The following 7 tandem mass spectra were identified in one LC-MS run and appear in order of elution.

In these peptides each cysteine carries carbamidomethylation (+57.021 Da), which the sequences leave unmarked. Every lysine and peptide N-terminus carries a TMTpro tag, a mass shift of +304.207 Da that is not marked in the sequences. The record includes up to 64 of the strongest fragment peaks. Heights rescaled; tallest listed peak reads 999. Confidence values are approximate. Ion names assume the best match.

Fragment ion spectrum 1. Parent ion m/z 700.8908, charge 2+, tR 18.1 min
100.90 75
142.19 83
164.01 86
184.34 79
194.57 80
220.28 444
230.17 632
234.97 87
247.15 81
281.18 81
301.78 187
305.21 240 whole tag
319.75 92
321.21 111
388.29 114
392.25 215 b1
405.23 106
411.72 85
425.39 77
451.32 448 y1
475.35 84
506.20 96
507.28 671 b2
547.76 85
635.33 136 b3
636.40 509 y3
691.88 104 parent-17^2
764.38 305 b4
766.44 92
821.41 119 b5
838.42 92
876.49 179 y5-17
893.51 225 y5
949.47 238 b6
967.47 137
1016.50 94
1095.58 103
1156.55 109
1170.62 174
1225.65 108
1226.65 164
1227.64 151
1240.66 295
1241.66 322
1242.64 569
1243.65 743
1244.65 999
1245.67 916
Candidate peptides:
- SDQEGQK picked at isotope +1 - almost certain
Elemental formula: C46[13C]14H100N12[15N]4O21
Bonds covered: 6 of 6
Protein match: Large ribosomal subunit protein uL5c (RPL5, O04603)
Residues: 217-223

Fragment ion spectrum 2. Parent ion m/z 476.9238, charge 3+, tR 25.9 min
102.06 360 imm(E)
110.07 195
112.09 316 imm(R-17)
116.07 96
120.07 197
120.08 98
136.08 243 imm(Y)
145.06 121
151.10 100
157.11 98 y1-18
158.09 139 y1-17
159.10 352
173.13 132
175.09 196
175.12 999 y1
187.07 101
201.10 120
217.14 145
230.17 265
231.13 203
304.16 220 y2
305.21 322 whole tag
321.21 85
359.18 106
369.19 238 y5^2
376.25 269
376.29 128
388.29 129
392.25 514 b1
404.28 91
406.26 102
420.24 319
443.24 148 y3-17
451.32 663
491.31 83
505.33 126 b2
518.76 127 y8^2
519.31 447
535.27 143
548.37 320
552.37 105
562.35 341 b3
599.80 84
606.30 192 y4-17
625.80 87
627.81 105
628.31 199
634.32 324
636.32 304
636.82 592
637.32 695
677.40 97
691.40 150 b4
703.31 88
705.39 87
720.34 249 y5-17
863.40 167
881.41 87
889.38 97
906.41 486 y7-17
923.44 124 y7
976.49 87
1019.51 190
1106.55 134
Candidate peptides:
- SLGENYRER picked at isotope +1 - almost certain
Elemental formula: C54[13C]7H99N17[15N]2O20
Bonds covered: 6 of 8

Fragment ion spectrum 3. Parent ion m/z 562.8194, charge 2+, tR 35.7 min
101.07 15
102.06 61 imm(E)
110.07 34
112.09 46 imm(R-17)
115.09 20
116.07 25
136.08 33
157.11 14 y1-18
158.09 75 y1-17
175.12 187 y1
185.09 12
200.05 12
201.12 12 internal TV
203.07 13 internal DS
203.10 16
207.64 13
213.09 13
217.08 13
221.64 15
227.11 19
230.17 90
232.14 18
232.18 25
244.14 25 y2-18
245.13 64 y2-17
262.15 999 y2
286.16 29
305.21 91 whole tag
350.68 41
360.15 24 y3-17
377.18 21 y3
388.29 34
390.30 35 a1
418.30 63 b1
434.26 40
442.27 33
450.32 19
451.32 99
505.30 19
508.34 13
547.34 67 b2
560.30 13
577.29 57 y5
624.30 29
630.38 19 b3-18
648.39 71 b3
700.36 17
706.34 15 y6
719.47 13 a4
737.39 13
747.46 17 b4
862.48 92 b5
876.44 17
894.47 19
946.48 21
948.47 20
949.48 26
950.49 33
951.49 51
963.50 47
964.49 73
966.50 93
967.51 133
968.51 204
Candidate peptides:
- LETVDSR picked at isotope +1 - almost certain
Elemental formula: C41[13C]7H83N11[15N]2O17
Bonds covered: 6 of 6

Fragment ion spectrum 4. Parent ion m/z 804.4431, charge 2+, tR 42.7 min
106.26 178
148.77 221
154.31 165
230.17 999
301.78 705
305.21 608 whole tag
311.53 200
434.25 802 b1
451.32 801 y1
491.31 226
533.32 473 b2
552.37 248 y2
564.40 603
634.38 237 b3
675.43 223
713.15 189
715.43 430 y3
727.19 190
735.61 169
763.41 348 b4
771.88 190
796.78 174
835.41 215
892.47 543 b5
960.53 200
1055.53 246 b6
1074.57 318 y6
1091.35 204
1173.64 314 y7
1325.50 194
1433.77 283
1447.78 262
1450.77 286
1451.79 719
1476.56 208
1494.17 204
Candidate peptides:
- EVTEEYTK picked at isotope +1 - almost certain
Elemental formula: C59[13C]14H117N11[15N]4O24
Bonds covered: 7 of 7

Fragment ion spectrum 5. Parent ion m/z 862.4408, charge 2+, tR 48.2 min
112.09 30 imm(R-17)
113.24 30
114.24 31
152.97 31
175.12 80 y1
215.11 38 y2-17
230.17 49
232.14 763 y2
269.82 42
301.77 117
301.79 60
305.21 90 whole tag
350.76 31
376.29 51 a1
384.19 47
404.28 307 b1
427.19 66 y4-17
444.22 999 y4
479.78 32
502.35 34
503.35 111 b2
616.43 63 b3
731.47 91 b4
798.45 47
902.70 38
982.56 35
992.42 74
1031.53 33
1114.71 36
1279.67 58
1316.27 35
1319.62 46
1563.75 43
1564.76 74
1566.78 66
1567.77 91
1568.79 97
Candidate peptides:
- VVIDCATTDPDGR picked at isotope +1 - almost certain
Elemental formula: C65[13C]7H120N18[15N]2O26S
Bonds covered: 7 of 12

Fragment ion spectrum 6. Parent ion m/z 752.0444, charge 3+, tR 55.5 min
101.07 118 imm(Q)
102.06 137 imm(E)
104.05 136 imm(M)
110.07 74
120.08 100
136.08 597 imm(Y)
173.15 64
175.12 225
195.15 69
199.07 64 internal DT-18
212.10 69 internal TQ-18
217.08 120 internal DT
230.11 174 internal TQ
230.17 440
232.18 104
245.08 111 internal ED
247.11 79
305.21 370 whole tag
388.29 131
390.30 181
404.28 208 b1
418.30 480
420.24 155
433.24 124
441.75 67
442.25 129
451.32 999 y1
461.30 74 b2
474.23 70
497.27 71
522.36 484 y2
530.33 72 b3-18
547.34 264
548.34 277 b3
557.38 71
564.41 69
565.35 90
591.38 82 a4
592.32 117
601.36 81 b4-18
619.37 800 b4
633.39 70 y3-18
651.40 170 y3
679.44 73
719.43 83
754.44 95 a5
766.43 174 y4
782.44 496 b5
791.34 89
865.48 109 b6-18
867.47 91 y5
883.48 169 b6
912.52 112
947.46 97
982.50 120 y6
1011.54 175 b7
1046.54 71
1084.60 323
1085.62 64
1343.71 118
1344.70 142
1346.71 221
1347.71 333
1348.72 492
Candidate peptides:
- VGSAYTQMEDTDEAK picked at isotope +1 - almost certain
Elemental formula: C83[13C]14H155N19[15N]4O35S
Bonds covered: 13 of 14

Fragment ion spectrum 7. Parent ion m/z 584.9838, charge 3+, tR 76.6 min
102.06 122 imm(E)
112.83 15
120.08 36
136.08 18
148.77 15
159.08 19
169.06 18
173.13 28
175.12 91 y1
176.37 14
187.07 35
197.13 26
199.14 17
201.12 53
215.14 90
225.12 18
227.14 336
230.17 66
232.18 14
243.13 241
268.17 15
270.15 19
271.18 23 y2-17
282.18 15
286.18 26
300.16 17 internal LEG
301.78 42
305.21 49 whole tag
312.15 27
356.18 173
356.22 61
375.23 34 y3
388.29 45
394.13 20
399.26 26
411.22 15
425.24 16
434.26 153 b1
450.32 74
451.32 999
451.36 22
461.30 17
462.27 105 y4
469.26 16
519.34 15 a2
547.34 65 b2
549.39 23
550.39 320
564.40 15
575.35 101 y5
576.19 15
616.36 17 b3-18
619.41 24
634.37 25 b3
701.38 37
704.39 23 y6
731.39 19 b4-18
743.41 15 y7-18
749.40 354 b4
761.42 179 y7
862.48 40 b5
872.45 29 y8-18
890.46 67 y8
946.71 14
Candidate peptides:
- EISDLEGELSSIR picked at isotope +1 - almost certain
Elemental formula: C68[13C]7H127N17[15N]2O28
Bonds covered: 11 of 12

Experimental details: The sample comes from Arabidopsis thaliana. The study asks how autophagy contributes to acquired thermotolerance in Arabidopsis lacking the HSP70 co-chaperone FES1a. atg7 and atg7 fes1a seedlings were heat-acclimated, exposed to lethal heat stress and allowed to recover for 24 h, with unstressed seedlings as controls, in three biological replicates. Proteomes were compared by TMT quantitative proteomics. Nine-day-old seedlings were lysed in SDT buffer, digested with trypsin by FASP, and 100 µg peptides per sample were TMT-labelled. The pooled peptides were fractionated and analysed by LC-MS/MS on a Q Exactive HF. Sample details: material: seedlings; medium: MS solid medium. The protein sample was treated with trypsin for digestion. The mass spectrometer used was Q Exactive HF, with HCD as the fragmentation method.